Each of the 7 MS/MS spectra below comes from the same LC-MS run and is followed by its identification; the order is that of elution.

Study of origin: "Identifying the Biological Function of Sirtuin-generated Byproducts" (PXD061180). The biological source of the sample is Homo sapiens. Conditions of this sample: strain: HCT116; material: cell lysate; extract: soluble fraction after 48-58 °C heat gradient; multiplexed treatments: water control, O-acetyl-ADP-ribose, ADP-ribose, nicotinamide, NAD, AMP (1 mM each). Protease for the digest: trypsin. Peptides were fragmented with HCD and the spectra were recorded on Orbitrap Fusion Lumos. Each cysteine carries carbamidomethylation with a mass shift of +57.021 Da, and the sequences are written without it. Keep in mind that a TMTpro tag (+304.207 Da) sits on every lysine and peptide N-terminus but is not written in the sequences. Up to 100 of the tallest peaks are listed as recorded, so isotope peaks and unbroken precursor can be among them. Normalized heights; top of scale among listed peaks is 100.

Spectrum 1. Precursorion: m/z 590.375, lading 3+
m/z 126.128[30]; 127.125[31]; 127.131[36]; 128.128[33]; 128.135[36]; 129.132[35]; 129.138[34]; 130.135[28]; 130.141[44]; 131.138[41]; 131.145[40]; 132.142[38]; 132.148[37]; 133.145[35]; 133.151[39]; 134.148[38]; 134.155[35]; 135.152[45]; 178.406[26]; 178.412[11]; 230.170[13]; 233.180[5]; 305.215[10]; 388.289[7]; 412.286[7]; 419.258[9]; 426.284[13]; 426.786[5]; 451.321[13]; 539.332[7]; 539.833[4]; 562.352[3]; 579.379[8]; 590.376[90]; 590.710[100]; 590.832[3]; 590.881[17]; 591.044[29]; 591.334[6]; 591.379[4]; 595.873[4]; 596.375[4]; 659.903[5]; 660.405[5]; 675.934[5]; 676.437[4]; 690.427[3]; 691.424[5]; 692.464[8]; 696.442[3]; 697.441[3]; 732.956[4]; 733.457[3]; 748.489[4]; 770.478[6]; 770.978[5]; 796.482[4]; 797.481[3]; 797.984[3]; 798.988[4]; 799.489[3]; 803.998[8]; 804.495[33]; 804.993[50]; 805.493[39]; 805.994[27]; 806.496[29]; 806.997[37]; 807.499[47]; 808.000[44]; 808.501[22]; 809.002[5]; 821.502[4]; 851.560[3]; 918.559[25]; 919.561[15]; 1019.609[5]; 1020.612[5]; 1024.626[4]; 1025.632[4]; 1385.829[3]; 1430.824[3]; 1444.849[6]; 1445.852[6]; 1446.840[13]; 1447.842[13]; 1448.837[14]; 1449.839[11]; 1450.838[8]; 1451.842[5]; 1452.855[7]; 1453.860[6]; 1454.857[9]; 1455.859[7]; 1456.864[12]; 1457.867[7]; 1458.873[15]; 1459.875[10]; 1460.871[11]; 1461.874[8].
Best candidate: NKPELQK
Reliability: firm, 99%
PTMs: only the fixed ones
Matched intensity: 60%
Species: Homo sapiens
Peak annotations:
590.71: precursor^3 M+1
590.38: precursor^3
135.15: tag reporter
130.14: tag reporter
131.14: tag reporter
131.15: tag reporter
133.15: tag reporter
134.15: tag reporter
132.14: tag reporter
132.15: tag reporter
128.14: tag reporter
127.13: tag reporter
129.13: tag reporter
134.16: tag reporter
133.15: tag reporter
129.14: tag reporter
128.13: tag reporter
127.13: tag reporter
126.13: tag reporter
591.04: precursor^3 M+2
130.14: tag reporter
918.56: y5
919.56: y5 M+1
426.28: b2^2
451.32: y1
305.22: whole tag
419.26: b1
579.38: y2
692.46: y3
539.33: b4^2
660.41: b6^2 M+1
426.79: b2^2 M+1
675.93: y6^2
659.90: b6^2
596.38: b5^2 M+1
595.87: b5^2
539.83: b4^2 M+1
591.38: precursor^3 M+3
676.44: y6^2 M+1
821.50: y4
851.56: b2
562.35: y2-NH3

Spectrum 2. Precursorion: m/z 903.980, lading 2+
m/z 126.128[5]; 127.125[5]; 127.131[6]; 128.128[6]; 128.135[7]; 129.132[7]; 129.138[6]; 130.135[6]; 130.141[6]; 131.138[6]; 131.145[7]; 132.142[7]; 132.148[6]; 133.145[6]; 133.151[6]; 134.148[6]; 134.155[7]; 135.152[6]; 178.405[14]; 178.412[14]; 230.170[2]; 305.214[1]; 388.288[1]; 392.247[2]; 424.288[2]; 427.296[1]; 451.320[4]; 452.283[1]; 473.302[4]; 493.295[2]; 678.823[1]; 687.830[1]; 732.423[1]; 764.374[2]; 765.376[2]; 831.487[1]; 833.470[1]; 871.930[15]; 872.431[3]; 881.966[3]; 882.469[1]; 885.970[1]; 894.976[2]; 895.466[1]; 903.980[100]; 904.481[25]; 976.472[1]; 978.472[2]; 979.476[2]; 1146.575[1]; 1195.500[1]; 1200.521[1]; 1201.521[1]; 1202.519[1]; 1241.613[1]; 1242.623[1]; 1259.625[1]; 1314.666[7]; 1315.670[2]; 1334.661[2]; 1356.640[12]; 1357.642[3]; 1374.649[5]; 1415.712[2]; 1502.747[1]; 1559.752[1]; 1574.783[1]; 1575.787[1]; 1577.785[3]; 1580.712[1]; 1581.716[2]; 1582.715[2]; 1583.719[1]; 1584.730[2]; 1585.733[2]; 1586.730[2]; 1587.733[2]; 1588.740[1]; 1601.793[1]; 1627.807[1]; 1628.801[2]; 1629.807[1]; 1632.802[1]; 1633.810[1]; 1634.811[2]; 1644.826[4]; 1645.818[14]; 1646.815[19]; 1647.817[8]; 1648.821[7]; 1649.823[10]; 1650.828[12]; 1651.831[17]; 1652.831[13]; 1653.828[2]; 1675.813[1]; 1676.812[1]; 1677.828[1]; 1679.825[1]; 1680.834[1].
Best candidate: STPAAVGAMEDK + a sodium ion in place of a proton (+21.982 Da) (site open)
Reliability: good, 90%
Species: Homo sapiens
Peak annotations:
903.98: precursor^2
904.48: precursor^2 M+1
1356.64: b11
131.15: tag reporter
132.14: tag reporter
128.14: tag reporter
129.13: tag reporter
134.16: tag reporter
1314.67: y10
134.15: tag reporter
132.15: tag reporter
128.13: tag reporter
130.14: tag reporter
129.14: tag reporter
131.14: tag reporter
127.13: tag reporter
135.15: tag reporter
133.15: tag reporter
133.15: tag reporter
130.14: tag reporter
127.13: tag reporter
126.13: tag reporter
451.32: y1
1357.64: b11 M+1
392.25: b1
1415.71: y11
493.30: b2
894.98: precursor-H2O^2
1315.67: y10 M+1
305.21: whole tag
976.47: y6
1241.61: b10
1146.58: y8
895.47: precursor-NH3^2
831.49: b6
732.42: b5
1242.62: b10 M+1

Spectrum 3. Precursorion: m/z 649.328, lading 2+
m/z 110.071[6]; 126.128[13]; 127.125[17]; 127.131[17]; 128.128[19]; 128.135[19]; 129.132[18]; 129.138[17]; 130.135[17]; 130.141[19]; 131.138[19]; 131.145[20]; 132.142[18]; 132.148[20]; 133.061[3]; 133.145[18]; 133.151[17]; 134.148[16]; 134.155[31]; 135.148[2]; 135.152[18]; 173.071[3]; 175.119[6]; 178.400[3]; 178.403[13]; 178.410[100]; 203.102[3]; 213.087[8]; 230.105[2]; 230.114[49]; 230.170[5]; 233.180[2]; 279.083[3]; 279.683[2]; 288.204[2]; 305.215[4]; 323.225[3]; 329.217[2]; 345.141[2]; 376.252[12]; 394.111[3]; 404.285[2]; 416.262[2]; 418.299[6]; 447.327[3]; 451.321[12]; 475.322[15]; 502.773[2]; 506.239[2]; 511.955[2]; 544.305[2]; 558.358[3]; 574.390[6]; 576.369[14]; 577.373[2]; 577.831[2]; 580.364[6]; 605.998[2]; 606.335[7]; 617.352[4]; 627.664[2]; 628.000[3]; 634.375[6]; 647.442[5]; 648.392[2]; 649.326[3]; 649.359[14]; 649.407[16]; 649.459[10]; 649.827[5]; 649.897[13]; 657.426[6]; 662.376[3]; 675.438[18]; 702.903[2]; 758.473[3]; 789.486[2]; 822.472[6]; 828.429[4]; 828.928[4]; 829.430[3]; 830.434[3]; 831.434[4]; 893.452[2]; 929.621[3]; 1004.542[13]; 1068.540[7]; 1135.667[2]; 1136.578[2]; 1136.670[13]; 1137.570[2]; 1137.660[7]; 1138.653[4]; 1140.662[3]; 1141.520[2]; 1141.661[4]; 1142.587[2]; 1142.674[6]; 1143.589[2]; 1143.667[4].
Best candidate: AVTVM(+15.99)MDPN
Reliability: firm, 98%
PTMs: oxidation on M5
Matched intensity: 58%
Species: Homo sapiens
Peak annotations:
230.11: y2
134.16: tag reporter
131.15: tag reporter
132.15: tag reporter
131.14: tag reporter
128.14: tag reporter
128.13: tag reporter
130.14: tag reporter
132.14: tag reporter
135.15: tag reporter
675.44: b4
133.15: tag reporter
129.13: tag reporter
127.13: tag reporter
129.14: tag reporter
127.13: tag reporter
133.15: tag reporter
130.14: tag reporter
134.15: tag reporter
475.32: b2
576.37: b3
1004.54: b7-CH4SO
126.13: tag reporter
376.25: b1
213.09: y2-NH3
1068.54: b7
822.47: b5
657.43: b4-H2O
647.44: a4
305.22: whole tag
758.47: b5-CH4SO
649.33: precursor^2
447.33: a2
394.11: int(M(+15.99)MD)
558.36: b3-H2O
345.14: y3
577.37: b3 M+1
135.15: tag reporter

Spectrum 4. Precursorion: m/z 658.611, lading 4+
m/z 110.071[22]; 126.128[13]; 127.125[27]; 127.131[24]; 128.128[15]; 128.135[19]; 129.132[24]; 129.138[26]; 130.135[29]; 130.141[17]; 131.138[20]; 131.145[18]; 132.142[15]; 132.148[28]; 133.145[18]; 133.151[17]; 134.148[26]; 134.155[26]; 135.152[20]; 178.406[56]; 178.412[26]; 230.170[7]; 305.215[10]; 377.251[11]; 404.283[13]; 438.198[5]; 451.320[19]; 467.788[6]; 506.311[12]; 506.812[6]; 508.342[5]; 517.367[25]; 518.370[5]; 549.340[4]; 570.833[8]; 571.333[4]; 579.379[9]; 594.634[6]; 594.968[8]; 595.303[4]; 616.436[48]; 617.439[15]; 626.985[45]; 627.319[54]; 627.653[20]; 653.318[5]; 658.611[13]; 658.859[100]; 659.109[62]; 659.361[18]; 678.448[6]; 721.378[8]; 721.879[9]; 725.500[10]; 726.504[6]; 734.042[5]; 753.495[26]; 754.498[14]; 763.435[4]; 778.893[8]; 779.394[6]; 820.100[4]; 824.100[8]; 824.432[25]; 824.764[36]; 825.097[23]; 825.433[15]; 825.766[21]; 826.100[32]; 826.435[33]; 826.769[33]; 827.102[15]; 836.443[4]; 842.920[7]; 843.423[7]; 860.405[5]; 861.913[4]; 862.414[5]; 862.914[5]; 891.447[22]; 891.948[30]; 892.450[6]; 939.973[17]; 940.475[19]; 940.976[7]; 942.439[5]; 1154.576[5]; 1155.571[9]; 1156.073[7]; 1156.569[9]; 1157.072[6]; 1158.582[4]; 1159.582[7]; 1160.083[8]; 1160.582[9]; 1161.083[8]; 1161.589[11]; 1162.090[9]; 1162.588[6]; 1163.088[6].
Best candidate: VLVHPPQDGEDEPTLVQK + a sodium ion in place of a proton (+21.982 Da) (site open)
Reliability: good, 90%
Species: Homo sapiens
Peak annotations:
616.44: b3
891.95: y13^2 M+1
130.14: tag reporter
132.15: tag reporter
127.13: tag reporter
134.16: tag reporter
753.50: b4
134.15: tag reporter
129.14: tag reporter
517.37: b2
127.13: tag reporter
129.13: tag reporter
110.07: immonium H
891.45: y13^2
135.15: tag reporter
131.14: tag reporter
451.32: y1
940.48: y14^2 M+1
128.14: tag reporter
131.15: tag reporter
133.15: tag reporter
130.14: tag reporter
133.15: tag reporter
939.97: y14^2
617.44: b3 M+1
128.13: tag reporter
132.14: tag reporter
754.50: b4 M+1
404.28: b1
126.13: tag reporter
658.61: precursor^4
377.25: b4^2
725.50: a4
305.22: whole tag
721.88: y10^2 M+1
579.38: y2
721.38: y10^2
570.83: y7^2
778.89: y11^2
843.42: y12^2 M+1
842.92: y12^2
940.98: y14^2 M+2
779.39: y11^2 M+1
892.45: y13^2 M+2
726.50: a4 M+1
678.45: y3
862.41: b13-NH3^2 M+1
438.20: int(PPQD)
518.37: b2 M+1
862.91: b13-NH3^2 M+2
861.91: b13-NH3^2
571.33: y7^2 M+1

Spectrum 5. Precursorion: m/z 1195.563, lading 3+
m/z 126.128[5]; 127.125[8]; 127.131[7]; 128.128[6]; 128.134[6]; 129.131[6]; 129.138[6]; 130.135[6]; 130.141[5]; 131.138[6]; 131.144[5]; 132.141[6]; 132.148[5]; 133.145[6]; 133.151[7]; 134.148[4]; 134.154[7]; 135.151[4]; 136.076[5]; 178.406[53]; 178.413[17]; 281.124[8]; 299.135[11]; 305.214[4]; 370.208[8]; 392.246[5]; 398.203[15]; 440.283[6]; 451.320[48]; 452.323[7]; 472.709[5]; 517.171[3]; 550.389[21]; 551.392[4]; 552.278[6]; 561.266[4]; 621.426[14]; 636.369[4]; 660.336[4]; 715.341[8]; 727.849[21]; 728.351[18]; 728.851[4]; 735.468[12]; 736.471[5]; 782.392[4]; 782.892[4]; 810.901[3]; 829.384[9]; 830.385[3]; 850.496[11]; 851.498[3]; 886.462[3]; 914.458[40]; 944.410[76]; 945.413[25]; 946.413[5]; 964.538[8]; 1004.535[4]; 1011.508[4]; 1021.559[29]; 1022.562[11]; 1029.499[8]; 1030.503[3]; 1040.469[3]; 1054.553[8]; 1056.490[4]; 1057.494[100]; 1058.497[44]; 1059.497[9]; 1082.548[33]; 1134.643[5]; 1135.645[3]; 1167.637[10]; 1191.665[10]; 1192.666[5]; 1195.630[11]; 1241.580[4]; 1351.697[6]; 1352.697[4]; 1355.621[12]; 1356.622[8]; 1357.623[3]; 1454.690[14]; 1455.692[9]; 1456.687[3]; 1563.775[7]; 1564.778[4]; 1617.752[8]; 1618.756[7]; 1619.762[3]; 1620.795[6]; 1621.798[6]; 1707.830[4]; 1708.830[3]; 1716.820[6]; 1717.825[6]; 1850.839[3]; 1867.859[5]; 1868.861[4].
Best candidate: SCYNDLPSNVYVCSGPDCGLGNDNAVK as its M+1 isotope
Reliability: firm, 99%
PTMs: only the fixed ones
Matched intensity: 76%
Species: Homo sapiens
Peak annotations:
1057.49: b6
944.41: b5
451.32: y1
1058.50: b6 M+1
1021.56: y7
945.41: b5 M+1
550.39: y2
398.20: int(PSNV)
1454.69: b10
621.43: y3
735.47: y4
1355.62: b9
299.14: int(PSN)
1022.56: y7 M+1
850.50: y5
1191.67: y9
829.38: b4
1059.50: b6 M+2
1455.69: b10 M+1
1029.50: a6
1356.62: b9 M+1
127.13: tag reporter
715.34: b3
964.54: y6
281.12: int(PSN-H2O)
1617.75: b11
133.15: tag reporter
452.32: y1 M+1
1563.78: y12
127.13: tag reporter
134.15: tag reporter
1618.76: b11 M+1
132.14: tag reporter
1351.70: y10
128.13: tag reporter
130.14: tag reporter
128.13: tag reporter
129.13: tag reporter
1620.80: y13
1716.82: b12
552.28: b2
133.15: tag reporter
131.14: tag reporter
129.14: tag reporter
1717.83: b12 M+1
1621.80: y13 M+1
1192.67: y9 M+1
131.14: tag reporter
130.14: tag reporter
126.13: tag reporter
132.15: tag reporter
1134.64: y8
946.41: b5 M+2
736.47: y4 M+1
136.08: immonium Y
392.25: b1
1867.86: y15
561.27: int(PSNVY)
1004.54: y7-NH3
1352.70: y10 M+1
134.15: tag reporter
1564.78: y12 M+1
1868.86: y15 M+1
782.39: y12^2
551.39: y2 M+1
135.15: tag reporter
1707.83: y14
1056.49: y17-H2O^2
782.89: y12^2 M+1
305.21: whole tag
660.34: int(PSNVYV)
1241.58: b8
1708.83: y14 M+1
1135.65: y8 M+1
851.50: y5 M+1
1456.69: b10 M+2
810.90: y13^2
1040.47: b6-NH3
1030.50: a6 M+1
1619.76: b11 M+2
1357.62: b9 M+2
830.39: b4 M+1
1850.84: y15-NH3

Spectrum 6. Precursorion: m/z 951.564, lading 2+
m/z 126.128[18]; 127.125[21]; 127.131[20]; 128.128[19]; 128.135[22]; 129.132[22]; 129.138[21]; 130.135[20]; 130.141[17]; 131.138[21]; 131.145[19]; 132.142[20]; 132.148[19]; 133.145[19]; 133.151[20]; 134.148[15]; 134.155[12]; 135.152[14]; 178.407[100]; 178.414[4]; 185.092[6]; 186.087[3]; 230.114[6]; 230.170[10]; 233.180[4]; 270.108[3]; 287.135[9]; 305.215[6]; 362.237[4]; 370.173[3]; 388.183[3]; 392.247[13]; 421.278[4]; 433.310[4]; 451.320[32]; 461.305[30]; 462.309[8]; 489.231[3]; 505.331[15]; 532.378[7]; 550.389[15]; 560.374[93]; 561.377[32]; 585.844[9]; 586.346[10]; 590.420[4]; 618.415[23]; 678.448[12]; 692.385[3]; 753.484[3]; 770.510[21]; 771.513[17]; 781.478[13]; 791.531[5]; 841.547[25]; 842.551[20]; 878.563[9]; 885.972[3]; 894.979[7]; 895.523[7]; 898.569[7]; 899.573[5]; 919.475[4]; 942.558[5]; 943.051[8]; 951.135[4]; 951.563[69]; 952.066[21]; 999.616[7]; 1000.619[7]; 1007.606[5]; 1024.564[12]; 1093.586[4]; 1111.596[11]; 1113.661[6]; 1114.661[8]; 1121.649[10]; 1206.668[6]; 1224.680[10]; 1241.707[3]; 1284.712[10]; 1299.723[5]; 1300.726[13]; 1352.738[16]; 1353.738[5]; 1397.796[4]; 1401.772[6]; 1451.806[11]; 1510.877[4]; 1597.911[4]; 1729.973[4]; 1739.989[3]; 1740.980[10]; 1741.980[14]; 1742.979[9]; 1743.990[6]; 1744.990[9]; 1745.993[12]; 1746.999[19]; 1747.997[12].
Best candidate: SLLYNESLQVK
Reliability: firm, 99%
PTMs: only the fixed ones
Matched intensity: 54%
Species: Homo sapiens
Peak annotations:
951.56: precursor^2
451.32: y1
618.42: b3
128.14: tag reporter
129.13: tag reporter
131.14: tag reporter
952.07: precursor^2 M+1
127.13: tag reporter
129.14: tag reporter
133.15: tag reporter
132.14: tag reporter
127.13: tag reporter
130.14: tag reporter
128.13: tag reporter
131.15: tag reporter
133.15: tag reporter
132.15: tag reporter
126.13: tag reporter
130.14: tag reporter
1352.74: b9
550.39: y2
505.33: b2
134.15: tag reporter
135.15: tag reporter
392.25: b1
781.48: b4
1024.56: b6
678.45: y3
134.16: tag reporter
1111.60: b7
1451.81: b10
1284.71: y8
1121.65: y7
1224.68: b8
878.56: y5
943.05: precursor-NH3^2
532.38: y2-H2O
895.52: b5
1206.67: b8-H2O
305.22: whole tag
791.53: y4
1007.61: y6
942.56: precursor-H2O^2
1353.74: b9 M+1
590.42: a3
1093.59: b7-H2O
433.31: y1-H2O
1510.88: y10
1397.80: y9
753.48: a4

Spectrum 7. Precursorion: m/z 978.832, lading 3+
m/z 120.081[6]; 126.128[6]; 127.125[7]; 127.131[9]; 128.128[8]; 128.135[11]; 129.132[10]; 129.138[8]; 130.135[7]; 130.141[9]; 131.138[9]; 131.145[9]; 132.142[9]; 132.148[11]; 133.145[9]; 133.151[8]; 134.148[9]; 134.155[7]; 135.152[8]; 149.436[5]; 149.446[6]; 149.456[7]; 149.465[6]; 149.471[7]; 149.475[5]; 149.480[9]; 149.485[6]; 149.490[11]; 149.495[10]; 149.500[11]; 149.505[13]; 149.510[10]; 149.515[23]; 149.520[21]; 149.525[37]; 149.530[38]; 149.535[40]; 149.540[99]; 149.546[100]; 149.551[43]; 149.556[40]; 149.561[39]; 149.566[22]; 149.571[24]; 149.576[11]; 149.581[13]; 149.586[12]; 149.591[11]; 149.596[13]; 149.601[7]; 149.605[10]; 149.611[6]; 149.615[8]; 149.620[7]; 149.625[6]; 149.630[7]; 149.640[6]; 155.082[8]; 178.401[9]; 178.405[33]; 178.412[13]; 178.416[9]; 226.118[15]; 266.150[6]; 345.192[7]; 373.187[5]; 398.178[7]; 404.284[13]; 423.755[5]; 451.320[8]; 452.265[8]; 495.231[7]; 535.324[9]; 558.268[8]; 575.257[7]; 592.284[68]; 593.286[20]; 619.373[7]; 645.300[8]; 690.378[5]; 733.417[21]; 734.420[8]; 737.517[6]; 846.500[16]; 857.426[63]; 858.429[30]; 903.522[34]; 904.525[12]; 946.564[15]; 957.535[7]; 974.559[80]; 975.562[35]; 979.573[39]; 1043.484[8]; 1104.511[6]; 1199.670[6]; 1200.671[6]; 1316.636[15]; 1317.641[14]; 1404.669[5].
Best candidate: VGGTNLGAPGAFGQSPFSQPPAPPHQN
Reliability: firm, 99%
PTMs: only the fixed ones
Matched intensity: 42%
Species: Homo sapiens
Peak annotations:
974.56: b8
592.28: y5
857.43: y8
975.56: b8 M+1
903.52: b7
858.43: y8 M+1
733.42: b5
593.29: y5 M+1
846.50: b6
1316.64: y12
226.12: int(GAP)
946.56: a8
1317.64: y12 M+1
404.28: b1
904.53: b7 M+1
128.14: tag reporter
132.15: tag reporter
129.13: tag reporter
131.15: tag reporter
133.15: tag reporter
131.14: tag reporter
130.14: tag reporter
132.14: tag reporter
127.13: tag reporter
134.15: tag reporter
558.27: int(PGAFGQ)
135.15: tag reporter
128.13: tag reporter
133.15: tag reporter
129.14: tag reporter
734.42: b5 M+1
575.26: y5-NH3
127.13: tag reporter
957.54: b8-NH3
134.16: tag reporter
398.18: y3
495.23: y4
130.14: tag reporter
619.37: b4
1200.67: b11 M+1
266.15: int(PPA)
126.13: tag reporter
120.08: immonium F
1199.67: b11
373.19: int(PGAF)